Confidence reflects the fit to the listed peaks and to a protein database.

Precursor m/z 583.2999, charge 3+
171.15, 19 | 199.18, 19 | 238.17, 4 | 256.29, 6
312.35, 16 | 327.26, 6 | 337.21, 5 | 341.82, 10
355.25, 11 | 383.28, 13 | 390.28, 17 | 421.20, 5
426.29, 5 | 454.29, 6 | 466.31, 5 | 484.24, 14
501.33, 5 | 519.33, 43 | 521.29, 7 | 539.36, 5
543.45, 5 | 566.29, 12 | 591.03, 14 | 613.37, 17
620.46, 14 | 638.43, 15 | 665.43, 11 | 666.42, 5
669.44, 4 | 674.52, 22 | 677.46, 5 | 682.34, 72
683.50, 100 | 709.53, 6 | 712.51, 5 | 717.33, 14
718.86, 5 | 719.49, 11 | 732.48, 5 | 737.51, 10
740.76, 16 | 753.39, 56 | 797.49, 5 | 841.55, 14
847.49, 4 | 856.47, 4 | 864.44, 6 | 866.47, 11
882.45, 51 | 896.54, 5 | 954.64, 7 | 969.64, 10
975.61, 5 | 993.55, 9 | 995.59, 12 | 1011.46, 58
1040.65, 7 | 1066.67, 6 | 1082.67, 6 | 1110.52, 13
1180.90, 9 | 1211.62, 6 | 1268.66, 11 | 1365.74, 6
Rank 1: VVLAPGTVEEAYEQSR, 0.99
Mods: none
Molecular formula: C76H122N20O27
Monoisotopic mass: 1746.8788 Da
Mass error: -0.5 ppm
Measured neutral mass: 1746.878 Da
Order taken from the database: Q14-R16
Annotation:
171.15  a2+
199.18  b2+
312.35  b3+
341.82  y5++
355.25  a4+
383.28  b4+
390.28  y3+
501.33  y4-H2O+
519.33  y4+
620.46  b7-H2O+
638.43  b7+
674.52  y12-H2O++
682.34  y5+
683.50  y12++
718.86  y13++
737.51  b8+
753.39  y6+
864.44  y7-H2O+
866.47  b9+
882.45  y7+
995.59  b10+
1011.46  y8+
1066.67  b11+
1110.52  y9+
1211.62  y10+
1268.66  y11+
1365.74  y12+

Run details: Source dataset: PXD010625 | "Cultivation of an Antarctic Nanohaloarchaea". Experimental condition: run type: fraction series; organism: Candidatus Nanohaloarchaeum antarcticus with Halorubrum lacusprofundi (enrichment co-culture); material: cells (whole cell protein extract); extract: SDS-PAGE gel slice, in-gel trypsin digest; fraction: gel slice 95-175 kDa. The proteins were cleaved with trypsin. MS instrument: Orbitrap Fusion Lumos. MS2 resolution: low (0.5 m/z tolerance).